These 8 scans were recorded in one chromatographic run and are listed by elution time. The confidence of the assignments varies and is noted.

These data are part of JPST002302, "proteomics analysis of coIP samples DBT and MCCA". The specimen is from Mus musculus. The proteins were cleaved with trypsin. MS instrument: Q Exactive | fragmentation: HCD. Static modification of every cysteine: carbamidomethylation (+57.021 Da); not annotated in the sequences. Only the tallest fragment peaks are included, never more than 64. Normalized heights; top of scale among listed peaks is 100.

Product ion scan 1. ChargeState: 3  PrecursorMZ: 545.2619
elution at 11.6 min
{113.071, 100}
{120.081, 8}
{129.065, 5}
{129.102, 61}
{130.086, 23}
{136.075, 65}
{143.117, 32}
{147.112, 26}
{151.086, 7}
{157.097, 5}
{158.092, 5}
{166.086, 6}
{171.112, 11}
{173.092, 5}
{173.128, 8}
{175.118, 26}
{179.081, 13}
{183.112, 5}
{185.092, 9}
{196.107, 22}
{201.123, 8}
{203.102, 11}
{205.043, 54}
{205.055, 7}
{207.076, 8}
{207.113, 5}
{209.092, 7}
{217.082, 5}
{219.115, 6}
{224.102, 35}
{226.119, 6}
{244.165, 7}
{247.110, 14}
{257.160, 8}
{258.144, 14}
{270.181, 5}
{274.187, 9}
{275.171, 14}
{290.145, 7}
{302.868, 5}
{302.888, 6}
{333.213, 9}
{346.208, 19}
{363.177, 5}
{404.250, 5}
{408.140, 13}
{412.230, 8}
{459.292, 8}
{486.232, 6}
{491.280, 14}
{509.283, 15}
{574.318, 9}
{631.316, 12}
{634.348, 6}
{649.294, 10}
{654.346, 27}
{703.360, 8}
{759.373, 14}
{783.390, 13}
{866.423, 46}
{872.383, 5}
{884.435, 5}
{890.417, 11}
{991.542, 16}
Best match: NKAN[+0.9840]GYTTEYSASVK (0.80) or N[+0.9840]KANGYTTEYSASVK (0.10)
Ion assignments for the first candidate: 113.071 b2-H2O^2+, 136.075 Imm-Y, 129.102 y1-H2O, 866.423 y8-H2O, 654.346 y6, 147.112 y1, 130.086 y1-NH3, 258.144 int. ASV, 491.280 y5, 783.390 y7, 649.294 b6, 333.213 y3, 226.119 b2-NH3, 486.232 b5, 884.435 y8, 404.250 y4

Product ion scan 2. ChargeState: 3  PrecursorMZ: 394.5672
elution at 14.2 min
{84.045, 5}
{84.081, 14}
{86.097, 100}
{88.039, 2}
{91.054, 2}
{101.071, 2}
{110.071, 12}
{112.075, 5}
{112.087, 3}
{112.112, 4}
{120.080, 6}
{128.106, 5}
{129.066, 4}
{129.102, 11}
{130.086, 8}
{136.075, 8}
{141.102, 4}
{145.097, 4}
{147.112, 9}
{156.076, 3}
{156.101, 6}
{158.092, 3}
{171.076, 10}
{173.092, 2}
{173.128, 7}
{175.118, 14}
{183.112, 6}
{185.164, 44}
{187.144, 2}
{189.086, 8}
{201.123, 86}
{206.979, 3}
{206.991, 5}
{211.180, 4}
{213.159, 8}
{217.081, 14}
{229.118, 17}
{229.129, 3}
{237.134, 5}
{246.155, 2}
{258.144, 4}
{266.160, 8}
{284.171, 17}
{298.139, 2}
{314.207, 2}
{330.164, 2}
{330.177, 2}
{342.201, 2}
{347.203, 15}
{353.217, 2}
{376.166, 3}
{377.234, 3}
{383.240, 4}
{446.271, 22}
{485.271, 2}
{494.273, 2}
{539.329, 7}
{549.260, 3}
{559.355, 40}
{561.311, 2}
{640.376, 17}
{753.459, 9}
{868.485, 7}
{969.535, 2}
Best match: LVTDLTK[+27.9949]VHK (0.90)
Chemical formula: C53H92N14O16; Intensity explained: 46%; Species: Bos taurus
Ion assignments: 86.097 Imm-L/I, 185.164 a2, 640.376 y5, 284.171 y2, 84.081 Imm-K-NH3, 110.071 Imm-H, 129.102 y1-H2O, 147.112 y1, 753.459 y6, 266.160 y2-H2O, 213.159 b2, 130.086 y1-NH3, 539.329 y4, 868.485 y7, 383.240 y3, 377.234 y6^2+, 494.273 int. TK[+27.9949]VH, 485.271 y8^2+, 88.039 Imm-D, 330.164 int. TDL, 314.207 b3, 969.535 y8

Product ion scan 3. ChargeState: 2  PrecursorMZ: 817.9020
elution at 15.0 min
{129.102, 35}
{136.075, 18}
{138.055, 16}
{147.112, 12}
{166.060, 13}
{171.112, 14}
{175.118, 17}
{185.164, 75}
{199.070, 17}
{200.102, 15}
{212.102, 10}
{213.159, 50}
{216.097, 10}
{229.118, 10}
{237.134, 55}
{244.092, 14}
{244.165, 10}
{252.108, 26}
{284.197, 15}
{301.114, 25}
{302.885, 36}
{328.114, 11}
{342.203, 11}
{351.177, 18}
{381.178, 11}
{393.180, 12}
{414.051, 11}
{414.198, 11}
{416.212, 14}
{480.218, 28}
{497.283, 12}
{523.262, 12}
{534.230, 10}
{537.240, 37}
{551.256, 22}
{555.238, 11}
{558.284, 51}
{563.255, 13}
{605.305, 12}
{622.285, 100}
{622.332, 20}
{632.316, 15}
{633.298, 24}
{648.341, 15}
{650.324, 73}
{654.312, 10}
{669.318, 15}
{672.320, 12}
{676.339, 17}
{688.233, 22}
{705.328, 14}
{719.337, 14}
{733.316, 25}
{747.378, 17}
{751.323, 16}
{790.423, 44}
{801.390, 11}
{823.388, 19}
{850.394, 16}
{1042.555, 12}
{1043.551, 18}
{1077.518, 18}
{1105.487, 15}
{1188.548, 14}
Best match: LVESEGGLVQ[+0.9840]PGSSM[+15.9949]K (0.90) or LVESEGGLVQ[+0.9840]P[+15.9949]GSSMK (0.10)
Chemical formula: C68H115N17O27S; Intensity explained: 34%; Species: Mus musculus
Ion assignments for the first candidate: 622.285 y6, 185.164 a2, 558.284 y6-CH4SO, 213.159 b2, 129.102 y1-H2O, 733.316 y7-H2O, 1077.518 y11, 850.394 y8, 751.323 y7, 1188.548 y12-H2O, 244.092 int. EGG, 672.320 b7, 147.112 y1, 342.203 b3, 381.178 y3, 654.312 b7-H2O

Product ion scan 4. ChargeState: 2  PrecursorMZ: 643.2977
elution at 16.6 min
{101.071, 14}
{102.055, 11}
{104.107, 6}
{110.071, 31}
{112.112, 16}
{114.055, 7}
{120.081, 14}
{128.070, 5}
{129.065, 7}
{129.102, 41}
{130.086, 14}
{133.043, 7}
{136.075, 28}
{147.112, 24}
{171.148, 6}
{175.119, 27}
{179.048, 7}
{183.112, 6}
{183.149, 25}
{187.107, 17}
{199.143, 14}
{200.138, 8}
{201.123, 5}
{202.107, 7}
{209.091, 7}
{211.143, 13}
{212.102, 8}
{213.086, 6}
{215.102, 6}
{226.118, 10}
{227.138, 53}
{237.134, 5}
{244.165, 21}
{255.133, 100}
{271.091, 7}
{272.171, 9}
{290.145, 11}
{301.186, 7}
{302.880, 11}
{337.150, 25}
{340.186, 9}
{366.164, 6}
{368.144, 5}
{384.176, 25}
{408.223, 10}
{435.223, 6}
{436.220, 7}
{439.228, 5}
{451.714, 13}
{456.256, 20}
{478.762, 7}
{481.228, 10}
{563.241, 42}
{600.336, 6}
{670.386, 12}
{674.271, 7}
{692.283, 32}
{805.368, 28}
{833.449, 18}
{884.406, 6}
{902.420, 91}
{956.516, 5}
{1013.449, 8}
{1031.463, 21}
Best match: [+26.0157]-IDEPLEGSEDR (0.80)
Ion assignments: 255.133 b2, 902.420 y8, 227.138 a2, 563.241 y5, 692.283 y6, 805.368 y7, 175.119 y1, 183.149 int. PL-CO, 384.176 b3, 1031.463 y9, 112.112 a1, 451.714 y8^2+, 211.143 int. PL, 290.145 y2, 102.055 Imm-E, 481.228 b4, 340.186 int. EPL, 1013.449 y9-H2O, 674.271 y6-H2O, 884.406 y8-H2O, 366.164 b3-H2O

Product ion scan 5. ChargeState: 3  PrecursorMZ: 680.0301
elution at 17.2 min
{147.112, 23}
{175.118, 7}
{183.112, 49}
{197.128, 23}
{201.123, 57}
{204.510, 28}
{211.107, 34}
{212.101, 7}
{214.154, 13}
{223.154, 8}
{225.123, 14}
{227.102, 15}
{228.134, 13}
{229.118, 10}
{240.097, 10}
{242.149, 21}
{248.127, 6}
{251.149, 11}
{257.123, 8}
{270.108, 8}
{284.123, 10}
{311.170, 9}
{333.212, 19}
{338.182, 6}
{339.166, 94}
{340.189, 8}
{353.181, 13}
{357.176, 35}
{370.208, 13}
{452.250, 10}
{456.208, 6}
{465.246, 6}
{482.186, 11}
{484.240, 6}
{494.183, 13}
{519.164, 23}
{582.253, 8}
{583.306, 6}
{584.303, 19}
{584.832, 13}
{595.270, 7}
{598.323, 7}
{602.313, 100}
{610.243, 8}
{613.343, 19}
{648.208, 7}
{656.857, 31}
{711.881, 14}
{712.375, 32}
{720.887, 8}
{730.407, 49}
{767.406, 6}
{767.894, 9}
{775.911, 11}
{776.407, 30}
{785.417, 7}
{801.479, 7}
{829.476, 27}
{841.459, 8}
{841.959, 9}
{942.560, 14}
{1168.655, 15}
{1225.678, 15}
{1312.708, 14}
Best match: EVQLQQSGPELVKPGDSVK (0.99)
Chemical formula: C88H148N24O31; Intensity explained: 73%; Species: Mus musculus
Ion assignments: 602.313 y6, 339.166 b3-H2O, 201.123 a2, 730.407 y7, 357.176 b3, 211.107 b2-H2O, 712.375 y14-NH3^2+, 656.857 y13^2+, 776.407 y15-NH3^2+, 829.476 y8, 147.112 y1, 242.149 int. QL, 584.303 y6-H2O, 613.343 y12^2+, 333.212 y3, 227.102 int. PE, 1225.678 y12, 1168.655 y11, 942.560 y9, 1312.708 y13, 711.881 y14-H2O^2+, 370.208 int. QLQ, 228.134 int. VQ, 214.154 int. QL-CO, 584.832 y11^2+, 775.911 y15-H2O^2+, 229.118 b2, 284.123 int. GPE, 452.250 b4-H2O, 841.959 y16^2+ isotope, 340.189 int. PEL, 257.123 int. QQ, 270.108 int. PGD, 720.887 y14^2+, 841.459 y16^2+, 598.323 b5, 456.208 int. PGDSV

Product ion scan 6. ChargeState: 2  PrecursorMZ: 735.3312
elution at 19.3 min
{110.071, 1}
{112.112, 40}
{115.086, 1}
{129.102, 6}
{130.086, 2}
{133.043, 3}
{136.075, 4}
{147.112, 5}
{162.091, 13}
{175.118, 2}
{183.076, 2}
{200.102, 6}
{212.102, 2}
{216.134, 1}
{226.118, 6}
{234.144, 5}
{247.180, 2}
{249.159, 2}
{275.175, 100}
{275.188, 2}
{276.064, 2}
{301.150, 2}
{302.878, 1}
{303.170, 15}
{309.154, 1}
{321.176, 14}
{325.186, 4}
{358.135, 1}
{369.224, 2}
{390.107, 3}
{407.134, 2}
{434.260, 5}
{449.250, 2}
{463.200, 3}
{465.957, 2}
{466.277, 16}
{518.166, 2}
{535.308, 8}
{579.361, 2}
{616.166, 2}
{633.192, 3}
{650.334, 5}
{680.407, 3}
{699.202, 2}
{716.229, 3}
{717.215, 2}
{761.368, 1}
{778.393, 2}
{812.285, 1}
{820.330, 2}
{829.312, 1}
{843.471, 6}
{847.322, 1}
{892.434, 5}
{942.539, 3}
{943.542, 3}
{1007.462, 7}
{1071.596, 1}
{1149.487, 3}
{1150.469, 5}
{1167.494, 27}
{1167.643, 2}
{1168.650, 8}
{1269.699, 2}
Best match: [+26.0157]-YICDNQDTISSK (0.80)
Ion assignments: 275.175 a2, 1167.494 y10, 303.170 b2, 321.176 y3, 162.091 a1, 535.308 y5, 1007.462 y9, 129.102 y1-H2O, 1150.469 y10-NH3, 892.434 y8, 234.144 y2, 650.334 y6, 434.260 y4, 147.112 y1, 136.075 Imm-Y, 390.107 int. CDN, 463.200 b3, 133.043 Imm-C(cam), 1149.487 b9, 518.166 int. CDNQ, 130.086 y1-NH3, 276.064 int. CD, 778.393 y7, 820.330 b6, 761.368 y7-NH3, 358.135 int. DNQ, 216.134 y2-H2O

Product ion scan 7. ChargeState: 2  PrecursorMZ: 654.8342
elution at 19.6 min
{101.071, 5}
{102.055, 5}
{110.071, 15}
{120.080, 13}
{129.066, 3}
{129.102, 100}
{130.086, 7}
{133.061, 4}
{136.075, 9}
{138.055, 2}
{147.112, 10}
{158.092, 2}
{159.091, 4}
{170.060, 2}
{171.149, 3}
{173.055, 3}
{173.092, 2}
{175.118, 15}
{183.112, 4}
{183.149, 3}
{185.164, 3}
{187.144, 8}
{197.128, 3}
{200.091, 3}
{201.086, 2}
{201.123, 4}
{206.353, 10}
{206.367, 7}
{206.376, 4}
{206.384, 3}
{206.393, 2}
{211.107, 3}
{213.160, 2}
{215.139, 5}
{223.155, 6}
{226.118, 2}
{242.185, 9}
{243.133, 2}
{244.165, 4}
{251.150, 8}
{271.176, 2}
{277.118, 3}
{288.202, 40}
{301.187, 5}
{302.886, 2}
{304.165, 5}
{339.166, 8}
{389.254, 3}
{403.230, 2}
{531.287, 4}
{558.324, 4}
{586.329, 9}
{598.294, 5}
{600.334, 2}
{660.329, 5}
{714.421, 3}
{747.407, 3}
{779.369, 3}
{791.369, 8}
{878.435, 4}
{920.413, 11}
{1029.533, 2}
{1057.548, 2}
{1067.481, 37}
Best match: IKFEMEQN[+0.9840]LR (0.99)
Chemical formula: C57H93N15O18S; Intensity explained: 35%; Species: Homo sapiens
Ion assignments: 288.202 y2, 1067.481 y8, 175.118 y1, 120.080 Imm-F, 920.413 y7, 242.185 b2, 791.369 y6, 101.071 Imm-Q, 660.329 y5, 102.055 Imm-E, 598.294 y9^2+, 531.287 y4, 389.254 b3, 403.230 y3, 158.092 y1-NH3, 271.176 y2-NH3

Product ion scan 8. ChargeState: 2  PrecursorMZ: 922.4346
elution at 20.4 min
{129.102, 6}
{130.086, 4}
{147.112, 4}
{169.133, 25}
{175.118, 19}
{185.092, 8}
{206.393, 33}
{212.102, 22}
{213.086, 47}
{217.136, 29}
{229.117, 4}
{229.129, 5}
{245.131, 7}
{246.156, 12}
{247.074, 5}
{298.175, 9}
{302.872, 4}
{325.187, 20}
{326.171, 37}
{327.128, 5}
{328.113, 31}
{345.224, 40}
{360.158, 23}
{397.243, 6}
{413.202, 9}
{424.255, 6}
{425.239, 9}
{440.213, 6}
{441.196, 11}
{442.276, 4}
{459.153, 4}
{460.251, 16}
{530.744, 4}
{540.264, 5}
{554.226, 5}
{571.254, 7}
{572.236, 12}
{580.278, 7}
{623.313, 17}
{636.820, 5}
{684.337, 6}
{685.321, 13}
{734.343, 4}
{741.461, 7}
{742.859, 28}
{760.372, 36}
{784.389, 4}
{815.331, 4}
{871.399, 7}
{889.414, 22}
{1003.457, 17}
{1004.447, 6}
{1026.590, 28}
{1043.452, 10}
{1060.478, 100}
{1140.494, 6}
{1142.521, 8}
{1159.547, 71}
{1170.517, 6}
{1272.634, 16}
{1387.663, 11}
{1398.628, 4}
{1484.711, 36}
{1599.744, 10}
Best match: IMDPN[+0.9840]IVGNEHYDVAR (0.99)
Chemical formula: C79H122N22O27S; Intensity explained: 76%; Species: Mus musculus
Ion assignments: 1060.478 y9, 1159.547 y10, 213.086 int. DP, 345.224 y3, 326.171 int. PN[+0.9840]I, 760.372 y6, 1484.711 y13, 328.113 int. DPN[+0.9840], 217.136 a2, 742.859 y13^2+, 360.158 b3, 889.414 y7, 175.118 y1, 623.313 y5, 1003.457 y8, 460.251 y4, 1272.634 y11, 685.321 b6, 246.156 y2, 572.236 b5, 1387.663 y12, 441.196 int. DPN[+0.9840]I, 1599.744 y14, 1043.452 y9-NH3, 425.239 int. PN[+0.9840]IV, 1142.521 y10-NH3, 185.092 int. DP-CO, 245.131 b2, 871.399 y7-H2O, 580.278 y10^2+, 247.074 int. MD, 636.820 y11^2+, 229.129 y2-NH3, 554.226 b5-H2O, 459.153 int. MDPN[+0.9840], 734.343 y13-NH3^2+, 784.389 b7, 229.117 int. N[+0.9840]I, 530.744 y9^2+